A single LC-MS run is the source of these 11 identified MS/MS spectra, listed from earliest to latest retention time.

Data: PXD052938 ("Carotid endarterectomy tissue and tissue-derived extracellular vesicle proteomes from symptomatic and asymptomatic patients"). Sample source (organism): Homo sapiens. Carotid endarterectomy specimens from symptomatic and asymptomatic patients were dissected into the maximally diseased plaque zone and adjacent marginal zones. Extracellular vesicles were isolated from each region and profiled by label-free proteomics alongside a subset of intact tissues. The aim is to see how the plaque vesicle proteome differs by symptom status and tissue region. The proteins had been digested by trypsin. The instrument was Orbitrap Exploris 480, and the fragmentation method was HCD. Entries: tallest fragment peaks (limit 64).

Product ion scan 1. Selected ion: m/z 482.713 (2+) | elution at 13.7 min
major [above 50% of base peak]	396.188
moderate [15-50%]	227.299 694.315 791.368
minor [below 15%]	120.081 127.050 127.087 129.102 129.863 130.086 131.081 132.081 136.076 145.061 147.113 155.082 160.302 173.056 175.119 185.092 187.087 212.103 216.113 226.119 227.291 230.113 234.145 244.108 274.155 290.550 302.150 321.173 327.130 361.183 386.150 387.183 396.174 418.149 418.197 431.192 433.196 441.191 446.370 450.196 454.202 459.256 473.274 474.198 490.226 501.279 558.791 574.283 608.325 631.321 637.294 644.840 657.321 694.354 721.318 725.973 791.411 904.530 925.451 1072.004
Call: GWM[+15.9949]DPQSK, probable
Matched peaks:
m/z 129.102: y1-H2O
m/z 130.086: y1-NH3
m/z 147.113: y1
m/z 216.113: a2
m/z 234.145: y2
m/z 244.108: b2
m/z 454.202: y7++
m/z 459.256: y4
m/z 474.198: p-NH3++
m/z 574.283: y5
m/z 657.321: y6-CH4SO
m/z 721.318: y6
Further peaks fit a co-eluting peptide: GDPGFEGER (2+), giving b2 173.056, y1 175.119, b4 327.130, y3 361.183, y4 490.226, y5 637.294, y6 694.315, y7 791.368

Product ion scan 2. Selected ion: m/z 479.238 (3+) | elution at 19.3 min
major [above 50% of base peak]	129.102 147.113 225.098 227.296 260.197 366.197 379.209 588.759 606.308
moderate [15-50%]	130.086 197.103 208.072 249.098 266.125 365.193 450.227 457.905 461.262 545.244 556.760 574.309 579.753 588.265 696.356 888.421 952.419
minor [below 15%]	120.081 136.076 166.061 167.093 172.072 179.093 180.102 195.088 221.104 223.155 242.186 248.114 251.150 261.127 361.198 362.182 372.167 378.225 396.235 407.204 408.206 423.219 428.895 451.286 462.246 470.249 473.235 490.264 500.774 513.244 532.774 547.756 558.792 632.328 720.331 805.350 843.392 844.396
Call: SHFGRDLM[+15.9949]TDLK, probable
Matched peaks:
m/z 120.081: Imm-F
m/z 129.102: y1-H2O
m/z 130.086: y1-NH3
m/z 147.113: y1
m/z 197.103: a2
m/z 225.098: b2
m/z 242.186: y2-H2O
m/z 260.197: y2
m/z 361.198: int FGR
m/z 372.167: b3
m/z 407.204: b7++
m/z 450.227: y11+++
m/z 457.905: p-CH4SO+++
m/z 473.235: p-H2O+++
m/z 500.774: y9-CH4SO++
m/z 532.774: y9++
m/z 574.309: y10-CH4SO++
m/z 579.753: b10-H2O++
m/z 588.759: b10++
m/z 606.308: y10++

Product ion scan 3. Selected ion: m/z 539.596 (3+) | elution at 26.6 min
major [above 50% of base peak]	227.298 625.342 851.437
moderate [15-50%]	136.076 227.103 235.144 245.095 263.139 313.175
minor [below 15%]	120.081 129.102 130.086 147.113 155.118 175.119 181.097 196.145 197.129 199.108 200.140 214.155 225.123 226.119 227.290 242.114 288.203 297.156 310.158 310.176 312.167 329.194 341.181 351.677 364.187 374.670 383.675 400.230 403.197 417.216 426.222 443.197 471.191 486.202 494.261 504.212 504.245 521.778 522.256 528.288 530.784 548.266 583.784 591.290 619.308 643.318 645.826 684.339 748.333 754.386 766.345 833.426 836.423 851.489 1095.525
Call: YVTSAPM[+15.9949]PEPQAPGR, confident
Matched peaks:
m/z 136.076: Imm-Y
m/z 175.119: y1
m/z 199.108: int PE-CO
m/z 226.119: int PQ
m/z 227.103: int PE
m/z 235.144: a2
m/z 245.095: int PM[+15.9949]
m/z 263.139: b2
m/z 297.156: int PQA
m/z 312.167: y3-NH3
m/z 313.175: y6++
m/z 329.194: y3
m/z 364.187: b3
m/z 400.230: y4
m/z 417.216: y8-H2O++
m/z 426.222: y8++
m/z 471.191: int PM[+15.9949]PE
m/z 494.261: a5
m/z 504.245: b5-H2O
m/z 522.256: b5
m/z 528.288: y5
m/z 548.266: y10++
m/z 583.784: y11++
m/z 619.308: b6
m/z 625.342: y6
m/z 748.333: b7-H2O
m/z 754.386: y7
m/z 766.345: b7
m/z 833.426: y8-H2O
m/z 851.437: y8
m/z 1095.525: y10

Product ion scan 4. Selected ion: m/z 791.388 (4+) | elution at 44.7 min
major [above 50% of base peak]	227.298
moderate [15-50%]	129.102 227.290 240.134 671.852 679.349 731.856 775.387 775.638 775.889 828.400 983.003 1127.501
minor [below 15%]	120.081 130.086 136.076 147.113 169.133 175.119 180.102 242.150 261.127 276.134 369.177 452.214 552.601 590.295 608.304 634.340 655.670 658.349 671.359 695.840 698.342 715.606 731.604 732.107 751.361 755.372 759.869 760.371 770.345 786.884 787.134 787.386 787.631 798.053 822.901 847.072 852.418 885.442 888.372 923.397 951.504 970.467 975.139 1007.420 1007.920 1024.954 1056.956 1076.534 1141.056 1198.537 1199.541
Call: [-17.0265]-QKPDGVFQEDAPVIHQEM[+15.9949]IGGLRNNNEK, probable
Matched peaks:
m/z 120.081: Imm-F
m/z 129.102: y1-H2O
m/z 130.086: y1-NH3
m/z 147.113: y1
m/z 240.134: b2
m/z 369.177: int PDGV
m/z 452.214: b4
m/z 552.601: y14+++
m/z 590.295: y15+++
m/z 608.304: b6
m/z 655.670: y17+++
m/z 679.349: y18+++
m/z 695.840: y12++
m/z 731.604: y26++++
m/z 751.361: y13-NH3++
m/z 755.372: b7
m/z 759.869: y13++
m/z 760.371: y13++ 13C
m/z 775.387: p-CH4SO++++
m/z 775.638: p-CH4SO++++ 13C
m/z 775.889: p-CH4SO++++ 13C2
m/z 786.884: p-H2O++++
m/z 787.134: p-NH3++++
m/z 787.386: p-NH3++++ 13C
m/z 787.631: p-NH3++++ 13C2
m/z 822.901: b15++
m/z 828.400: y14++
m/z 852.418: y22+++
m/z 885.442: y23+++
m/z 975.139: y26+++
m/z 983.003: y17++
m/z 1127.501: b10
m/z 1198.537: b11
m/z 1199.541: b11 13C

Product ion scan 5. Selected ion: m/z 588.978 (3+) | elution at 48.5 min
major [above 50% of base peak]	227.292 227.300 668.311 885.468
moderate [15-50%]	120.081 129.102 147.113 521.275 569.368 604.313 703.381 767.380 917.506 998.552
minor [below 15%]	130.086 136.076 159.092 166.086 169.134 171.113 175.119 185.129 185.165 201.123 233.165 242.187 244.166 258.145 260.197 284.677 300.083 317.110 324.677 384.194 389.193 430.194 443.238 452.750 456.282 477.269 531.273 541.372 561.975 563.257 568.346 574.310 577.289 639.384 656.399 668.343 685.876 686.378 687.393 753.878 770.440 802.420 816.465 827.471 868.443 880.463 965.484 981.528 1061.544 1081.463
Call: KLDVLSNDLVM[+15.9949]NM[+15.9949]LK, confident
Matched peaks:
m/z 129.102: y1-H2O
m/z 130.086: y1-NH3
m/z 147.113: y1
m/z 242.187: b2
m/z 260.197: y2
m/z 317.110: int SND
m/z 384.194: y6++
m/z 430.194: int LSND
m/z 443.238: b8++
m/z 456.282: b4
m/z 521.275: y4
m/z 541.372: a5
m/z 569.368: b5
m/z 604.313: y5-CH4SO
m/z 656.399: b6
m/z 668.311: y5
m/z 703.381: y6-CH4SO
m/z 767.380: y6
m/z 770.440: b7
m/z 816.465: y7-CH4SO
m/z 868.443: b8-NH3
m/z 880.463: y7
m/z 885.468: b8
m/z 981.528: b9-NH3
m/z 998.552: b9

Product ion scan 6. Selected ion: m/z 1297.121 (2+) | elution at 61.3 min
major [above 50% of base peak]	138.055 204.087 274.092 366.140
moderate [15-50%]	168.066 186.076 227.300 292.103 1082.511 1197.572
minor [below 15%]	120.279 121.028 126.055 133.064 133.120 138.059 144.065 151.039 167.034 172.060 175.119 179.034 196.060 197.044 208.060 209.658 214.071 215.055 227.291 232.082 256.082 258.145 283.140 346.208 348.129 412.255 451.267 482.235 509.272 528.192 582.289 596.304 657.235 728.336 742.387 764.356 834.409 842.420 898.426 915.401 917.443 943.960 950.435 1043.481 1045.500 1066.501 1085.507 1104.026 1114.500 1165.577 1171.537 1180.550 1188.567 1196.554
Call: QAPGQGLEWM[+15.9949]GIINPSGGSTSYAQK, probable
Matched peaks:
m/z 258.145: y2-NH3
m/z 346.208: y3
m/z 482.235: b5
m/z 509.272: y4
m/z 596.304: y5
m/z 764.356: b8-NH3
m/z 898.426: y9
m/z 950.435: b9-NH3
m/z 1082.511: y11
m/z 1114.500: b10
m/z 1165.577: y23-CH4SO++
m/z 1188.567: y23-H2O++
m/z 1196.554: y12
m/z 1197.572: y23++

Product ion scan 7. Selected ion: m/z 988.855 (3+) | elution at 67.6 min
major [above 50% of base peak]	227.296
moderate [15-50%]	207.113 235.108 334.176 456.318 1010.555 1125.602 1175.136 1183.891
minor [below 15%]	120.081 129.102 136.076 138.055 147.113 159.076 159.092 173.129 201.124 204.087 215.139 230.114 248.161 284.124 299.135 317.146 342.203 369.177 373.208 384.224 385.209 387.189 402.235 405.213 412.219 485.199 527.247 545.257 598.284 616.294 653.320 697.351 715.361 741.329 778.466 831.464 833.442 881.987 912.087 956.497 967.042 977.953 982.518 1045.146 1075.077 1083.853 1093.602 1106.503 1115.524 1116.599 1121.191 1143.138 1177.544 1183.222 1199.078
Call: TGASIDAVTESGLTPLHVASFM[+15.9949]GHLPIVK, probable
Matched peaks:
m/z 120.081: Imm-F
m/z 129.102: y1-H2O
m/z 147.113: y1
m/z 159.076: b2
m/z 230.114: b3
m/z 299.135: b4-H2O
m/z 317.146: b4
m/z 387.189: int ASID
m/z 405.213: int VASF
m/z 412.219: b5-H2O
m/z 456.318: y4
m/z 527.247: b6-H2O
m/z 545.257: b6
m/z 598.284: b7-H2O
m/z 616.294: b7
m/z 697.351: b8-H2O
m/z 715.361: b8
m/z 831.464: y15++
m/z 881.987: y16++
m/z 967.042: y18++
m/z 1010.555: y19++
m/z 1075.077: y20++
m/z 1093.602: y21-CH4SO++
m/z 1116.599: y21-H2O++
m/z 1125.602: y21++
m/z 1143.138: y22-CH4SO++
m/z 1175.136: y22++

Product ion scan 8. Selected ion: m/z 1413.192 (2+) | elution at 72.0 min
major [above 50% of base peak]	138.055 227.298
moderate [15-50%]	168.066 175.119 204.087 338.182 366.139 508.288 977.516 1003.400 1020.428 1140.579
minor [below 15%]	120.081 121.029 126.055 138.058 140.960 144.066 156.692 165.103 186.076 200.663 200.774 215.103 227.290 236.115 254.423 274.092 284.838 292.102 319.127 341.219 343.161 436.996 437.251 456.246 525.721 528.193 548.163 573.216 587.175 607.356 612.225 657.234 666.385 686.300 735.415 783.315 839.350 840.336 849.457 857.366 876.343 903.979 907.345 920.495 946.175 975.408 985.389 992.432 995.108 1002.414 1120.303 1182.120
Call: GAVDIDDNGYPDLIVGAYGANQVAVYR, confident
Matched peaks:
m/z 175.119: y1
m/z 338.182: y2
m/z 341.219: int IVGA
m/z 343.161: b4
m/z 437.251: y3
m/z 456.246: b5
m/z 508.288: y4
m/z 607.356: y5
m/z 686.300: b7
m/z 735.415: y6
m/z 783.315: b8-NH3
m/z 839.350: b9-H2O
m/z 840.336: b9-NH3
m/z 849.457: y7
m/z 857.366: b9
m/z 920.495: y8
m/z 977.516: y9
m/z 992.432: a10
m/z 1002.414: b10-H2O
m/z 1003.400: b10-NH3
m/z 1020.428: b10
m/z 1140.579: y10

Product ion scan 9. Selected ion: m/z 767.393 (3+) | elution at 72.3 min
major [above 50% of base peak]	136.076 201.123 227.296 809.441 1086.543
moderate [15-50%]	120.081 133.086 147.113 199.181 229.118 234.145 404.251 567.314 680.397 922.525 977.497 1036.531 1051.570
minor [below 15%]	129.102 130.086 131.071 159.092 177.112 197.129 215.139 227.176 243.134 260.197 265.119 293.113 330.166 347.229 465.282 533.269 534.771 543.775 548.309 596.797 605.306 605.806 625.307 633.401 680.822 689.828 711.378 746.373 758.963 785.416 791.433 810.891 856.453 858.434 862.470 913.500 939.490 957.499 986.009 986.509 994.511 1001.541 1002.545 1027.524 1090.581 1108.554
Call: DITGLREATEYEIELYGISK, confident
Matched peaks:
m/z 129.102: y1-H2O
m/z 130.086: y1-NH3
m/z 136.076: Imm-Y
m/z 147.113: y1
m/z 197.129: int IT-H2O
m/z 201.123: a2
m/z 215.139: int IT
m/z 229.118: b2
m/z 234.145: y2
m/z 243.134: int EI
m/z 265.119: int EY-CO
m/z 293.113: int EY
m/z 330.166: b3
m/z 347.229: y3
m/z 404.251: y4
m/z 534.771: b10-H2O++
m/z 543.775: b10++
m/z 567.314: y5
m/z 625.307: b11++
m/z 680.397: y6
m/z 680.822: b12-H2O++
m/z 689.828: b12++
m/z 746.373: b13++
m/z 785.416: b7
m/z 791.433: y7-H2O
m/z 809.441: y7
m/z 810.891: b14++
m/z 856.453: b8
m/z 858.434: b15-H2O++
m/z 922.525: y8
m/z 939.490: b9-H2O
m/z 957.499: b9
m/z 977.497: y17-NH3++
m/z 986.009: y17++
m/z 986.509: y17++ 13C
m/z 1027.524: y18-H2O++
m/z 1036.531: y18++
m/z 1051.570: y9
m/z 1086.543: b10

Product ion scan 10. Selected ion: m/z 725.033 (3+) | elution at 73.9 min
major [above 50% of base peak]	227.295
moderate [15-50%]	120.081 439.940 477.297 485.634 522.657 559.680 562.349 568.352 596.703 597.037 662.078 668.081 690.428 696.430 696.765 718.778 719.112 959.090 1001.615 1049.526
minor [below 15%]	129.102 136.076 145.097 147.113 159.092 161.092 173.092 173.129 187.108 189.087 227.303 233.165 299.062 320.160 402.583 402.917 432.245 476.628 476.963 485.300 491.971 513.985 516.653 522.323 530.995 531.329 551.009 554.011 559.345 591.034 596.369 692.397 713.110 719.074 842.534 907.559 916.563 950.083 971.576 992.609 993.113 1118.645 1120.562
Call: TAFISDFAVTADGNAFIGDIK, probable
Matched peaks:
m/z 120.081: Imm-F
m/z 129.102: y1-H2O
m/z 145.097: a2
m/z 147.113: y1
m/z 173.092: b2
m/z 320.160: b3
m/z 432.245: y4
m/z 692.397: y6
m/z 1049.526: y10
m/z 1120.562: y11

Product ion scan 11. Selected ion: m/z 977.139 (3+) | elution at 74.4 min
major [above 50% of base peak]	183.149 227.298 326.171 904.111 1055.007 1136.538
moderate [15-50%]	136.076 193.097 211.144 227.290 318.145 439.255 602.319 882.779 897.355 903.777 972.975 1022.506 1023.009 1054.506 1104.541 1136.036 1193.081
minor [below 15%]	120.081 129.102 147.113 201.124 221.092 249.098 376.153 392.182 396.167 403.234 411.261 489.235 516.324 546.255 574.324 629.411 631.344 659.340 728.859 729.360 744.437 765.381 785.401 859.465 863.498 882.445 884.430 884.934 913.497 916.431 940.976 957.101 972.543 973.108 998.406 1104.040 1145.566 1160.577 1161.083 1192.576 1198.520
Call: GYPIDLYYLM[+15.9949]DLSYSM[+15.9949]LDDLRNVK, confident
Matched peaks:
m/z 129.102: y1-H2O
m/z 136.076: Imm-Y
m/z 147.113: y1
m/z 193.097: a2
m/z 221.092: b2
m/z 318.145: b3
m/z 326.171: int PID
m/z 376.153: int LM[+15.9949]D
m/z 392.182: int DLY
m/z 439.255: int PIDL
m/z 489.235: int YPID
m/z 516.324: y4
m/z 546.255: b5
m/z 602.319: int PIDLY
m/z 629.411: y5
m/z 631.344: a6
m/z 659.340: b6
m/z 728.859: y12++
m/z 729.360: y12++ 13C
m/z 744.437: y6
m/z 765.381: int PIDLYY
m/z 785.401: y13++
m/z 859.465: y7
m/z 884.430: y15-CH4SO++
m/z 884.934: y15-CH4SO++ 13C
m/z 903.777: y22+++
m/z 916.431: y15++
m/z 940.976: y16-CH4SO++
m/z 972.543: y8
m/z 972.975: y16++
m/z 1022.506: y17-CH4SO++
m/z 1023.009: y17-CH4SO++ 13C
m/z 1054.506: y17++
m/z 1055.007: y17++ 13C
m/z 1104.040: y18-CH4SO++
m/z 1104.541: y18-CH4SO++ 13C
m/z 1136.036: y18++
m/z 1136.538: y18++ 13C
m/z 1160.577: y19-CH4SO++
m/z 1161.083: y19-CH4SO++ 13C
m/z 1192.576: y19++
m/z 1193.081: y19++ 13C